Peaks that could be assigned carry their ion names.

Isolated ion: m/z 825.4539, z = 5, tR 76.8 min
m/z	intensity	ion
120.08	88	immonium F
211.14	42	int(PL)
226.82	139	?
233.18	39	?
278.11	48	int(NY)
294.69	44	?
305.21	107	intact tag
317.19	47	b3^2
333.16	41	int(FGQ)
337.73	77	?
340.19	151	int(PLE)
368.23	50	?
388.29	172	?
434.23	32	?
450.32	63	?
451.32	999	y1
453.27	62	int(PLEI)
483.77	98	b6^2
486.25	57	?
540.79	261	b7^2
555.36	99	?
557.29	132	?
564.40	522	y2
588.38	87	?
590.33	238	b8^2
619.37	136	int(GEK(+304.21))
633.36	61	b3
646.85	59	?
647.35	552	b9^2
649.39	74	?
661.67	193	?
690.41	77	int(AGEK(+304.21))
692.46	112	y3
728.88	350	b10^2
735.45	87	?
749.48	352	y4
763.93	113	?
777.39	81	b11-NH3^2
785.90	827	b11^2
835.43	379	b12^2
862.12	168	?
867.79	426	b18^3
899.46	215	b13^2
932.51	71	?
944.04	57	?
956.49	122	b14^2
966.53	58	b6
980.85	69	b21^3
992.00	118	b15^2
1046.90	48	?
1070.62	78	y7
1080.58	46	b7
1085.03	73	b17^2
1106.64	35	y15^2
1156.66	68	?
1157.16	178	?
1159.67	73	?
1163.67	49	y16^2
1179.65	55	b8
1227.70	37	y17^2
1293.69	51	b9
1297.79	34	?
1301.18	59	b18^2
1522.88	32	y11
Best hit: (+304.21)-RGDYAVNVNYNVQNAGEK(+304.21)PLEISSFGQLK(+304.21)
Match probability: 0.99
Elemental formula: C165[13C]21H295N43[15N]6O55 | Calculated monoisotopic mass: 4122.2320 Da | Precursor error: +0.3 ppm | Explained intensity: 76% | Bond coverage: 19 of 28 | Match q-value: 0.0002

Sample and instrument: Digestion was done with trypsin. The mass spectrometer used for acquisition was Orbitrap Fusion Lumos.